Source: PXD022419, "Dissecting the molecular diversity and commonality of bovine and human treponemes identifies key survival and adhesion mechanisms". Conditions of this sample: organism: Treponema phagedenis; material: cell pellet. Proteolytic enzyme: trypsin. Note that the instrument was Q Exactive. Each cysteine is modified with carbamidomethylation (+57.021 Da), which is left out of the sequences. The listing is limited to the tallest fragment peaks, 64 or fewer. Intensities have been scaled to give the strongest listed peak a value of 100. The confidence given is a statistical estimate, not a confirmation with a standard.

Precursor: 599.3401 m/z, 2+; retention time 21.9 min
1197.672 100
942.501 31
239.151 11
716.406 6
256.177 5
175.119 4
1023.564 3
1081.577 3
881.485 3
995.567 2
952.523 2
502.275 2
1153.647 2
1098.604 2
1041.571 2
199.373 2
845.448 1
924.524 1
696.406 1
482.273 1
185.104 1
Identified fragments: y1 at 175.119 | y5 at 502.275 | y7 at 716.406 | y8 at 845.448 | y9 at 942.501 | y10 at 1098.604 | b2 at 256.177 | b4 at 482.273 | b6 at 696.406 | b8 at 881.485 | b9 at 952.523 | b10 at 1023.564 | y10-NH3 at 1081.577 | b2-NH3 at 239.151 | a9 at 924.524 | a10 at 995.567 | parent at 1197.672
Likeliest peptide: VRPETIGQAAR
ID confidence: 99%
PTMs: none; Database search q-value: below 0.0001; Protein match: tRNA uridine 5-carboxymethylaminomethyl modification enzyme MnmG (mnmG, A0A0B7H0N6); Precursor neutral mass: 1196.666 Da